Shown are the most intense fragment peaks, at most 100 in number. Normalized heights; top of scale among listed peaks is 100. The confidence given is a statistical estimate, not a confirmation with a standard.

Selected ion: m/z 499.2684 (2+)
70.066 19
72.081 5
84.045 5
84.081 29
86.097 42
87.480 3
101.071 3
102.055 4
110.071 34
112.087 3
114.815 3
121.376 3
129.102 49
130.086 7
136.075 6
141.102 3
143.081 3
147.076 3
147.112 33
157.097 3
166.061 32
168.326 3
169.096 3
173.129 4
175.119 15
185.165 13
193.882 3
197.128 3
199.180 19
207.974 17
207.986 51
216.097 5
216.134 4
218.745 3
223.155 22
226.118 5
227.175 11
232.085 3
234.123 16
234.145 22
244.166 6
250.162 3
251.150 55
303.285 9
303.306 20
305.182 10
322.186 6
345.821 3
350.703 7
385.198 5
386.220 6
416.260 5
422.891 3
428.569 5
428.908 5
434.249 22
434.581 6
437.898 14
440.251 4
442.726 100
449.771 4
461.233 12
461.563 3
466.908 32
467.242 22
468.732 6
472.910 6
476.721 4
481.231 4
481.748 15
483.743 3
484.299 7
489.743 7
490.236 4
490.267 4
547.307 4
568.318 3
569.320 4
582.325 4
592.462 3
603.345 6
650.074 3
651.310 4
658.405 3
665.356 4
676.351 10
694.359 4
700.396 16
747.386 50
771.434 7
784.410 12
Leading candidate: LHAEELASK
Confidence in the match: 99%
Next best: none found
Monoisotopic mass: 996.5240 Da | Intensity explained: 46% | Protein: Golgin subfamily A member 4 (Golga4, Q91VW5) | Protein positions: 504-512 | Taxon: Mus musculus | Observed mass: 996.522 Da
Peak annotations:
y8^2+ 442.726
b2 251.150
y7 747.386
y1-18 129.102
Imm-L/I 86.097
Imm-H 110.071
y1 147.112
Imm-K-17 84.081
a2 223.155
y2 234.145
y3 305.182
y6 676.351
y1-17 130.086
b3 322.186
b4^2+ 226.118
Imm-E-18 84.045
precursor-18^2+ 490.267
y5 547.307
y2-18 216.134
Imm-E 102.055

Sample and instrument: Derived from Mus musculus. Recorded for this sample: strain: TSGFP trophoblast stem cell line; material: trophoblast stem cells; genotype: Tbl1x-3xFlag overexpression; treatment: PD0325901; dose: 3 µM; extract: anti-FLAG co-immunoprecipitation of nuclear extract, on-bead digest; method: Q Exactive HF. The digesting enzyme was trypsin. The fragments were produced by HCD.